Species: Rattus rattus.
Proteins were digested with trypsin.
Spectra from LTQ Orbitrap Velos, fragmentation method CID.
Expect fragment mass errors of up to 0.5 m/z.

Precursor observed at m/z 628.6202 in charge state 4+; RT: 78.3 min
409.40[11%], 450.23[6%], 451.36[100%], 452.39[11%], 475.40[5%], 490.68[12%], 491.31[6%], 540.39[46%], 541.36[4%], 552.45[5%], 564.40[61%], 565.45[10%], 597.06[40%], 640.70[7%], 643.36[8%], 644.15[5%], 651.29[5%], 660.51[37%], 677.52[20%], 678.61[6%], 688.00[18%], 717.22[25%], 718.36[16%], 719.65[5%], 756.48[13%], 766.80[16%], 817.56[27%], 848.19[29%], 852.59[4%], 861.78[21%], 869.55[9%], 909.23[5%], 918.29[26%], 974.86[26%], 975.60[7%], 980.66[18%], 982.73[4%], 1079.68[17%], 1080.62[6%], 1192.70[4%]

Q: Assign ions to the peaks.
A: 451.36: y1 +K(itraq8) | 564.40: y2 +L | 677.52: y3 +L | 975.60: y6 +QGL | 552.45: y7++ +Q | 660.51: y9++ +SE | 717.22: y10++ +L | 766.80: y11++ +V | 848.19: y12++ +Y | 475.40: b2 +(itraq8)-GI | 817.56: b5 +QDV | 409.40: b5++ | 980.66: b6 +Y | 1079.68: b7 +V | 540.39: b7++ | 1192.70: b8 +L | 597.06: b8++ | 640.70: b9++ +S | 861.78: b13++ | 918.29: b14++ +L | 974.86: b15++ +L | 852.59: b13-H2O++ | 909.23: b14-H2O++ | 452.39: y1 isotope | 565.45: y2 isotope | 678.61: y3 isotope | 1080.62: b7 isotope

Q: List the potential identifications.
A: (itraq8)-GIQDVYVLSEQQGLLLK(itraq8), 99%

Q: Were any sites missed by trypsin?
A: Missed cleavages: none.

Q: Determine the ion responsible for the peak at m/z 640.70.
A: m/z 640.70 corresponds to b9++, i.e. the first 9 residues (GIQDVYVLS), charge 2+.